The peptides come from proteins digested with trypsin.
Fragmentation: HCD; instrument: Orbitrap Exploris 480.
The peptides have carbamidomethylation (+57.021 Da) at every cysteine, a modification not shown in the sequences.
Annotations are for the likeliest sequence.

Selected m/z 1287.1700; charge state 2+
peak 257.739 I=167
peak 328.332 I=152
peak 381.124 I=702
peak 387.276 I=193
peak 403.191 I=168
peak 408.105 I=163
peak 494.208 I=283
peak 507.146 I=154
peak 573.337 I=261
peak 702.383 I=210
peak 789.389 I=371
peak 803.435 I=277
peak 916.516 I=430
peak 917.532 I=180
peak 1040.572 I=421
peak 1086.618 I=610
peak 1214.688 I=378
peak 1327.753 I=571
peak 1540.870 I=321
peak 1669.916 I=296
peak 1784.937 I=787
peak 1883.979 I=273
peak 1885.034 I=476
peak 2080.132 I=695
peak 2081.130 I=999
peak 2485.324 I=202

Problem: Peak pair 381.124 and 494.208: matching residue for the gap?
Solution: Difference 113.084, in line with leucine or isoleucine (L/I) (residue mass 113.084).

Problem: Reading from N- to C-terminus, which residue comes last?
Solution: Arginine, i.e. R.

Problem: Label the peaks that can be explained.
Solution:
y20+i: 2081.130
y17: 1784.937
b3: 381.124
y20: 2080.132
y10: 1086.618
y12: 1327.753
y8: 916.516
y20²⁺: 1040.572
y11: 1214.688
b7: 789.389
y15: 1540.870
y16: 1669.916
b4: 494.208
y7: 803.435
y18: 1883.979
y5: 573.337
y6: 702.383
y3: 387.276

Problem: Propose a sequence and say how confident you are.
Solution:
1) YGCLPVVDEGGVLQGILTEADLVR (99%)

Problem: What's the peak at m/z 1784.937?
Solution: The ion y17 gives the peak at m/z 1784.937; it corresponds to the last 17 residues (DEGGVLQGILTEADLVR), charge 1+.

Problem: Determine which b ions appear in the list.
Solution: b3, b4 and b7.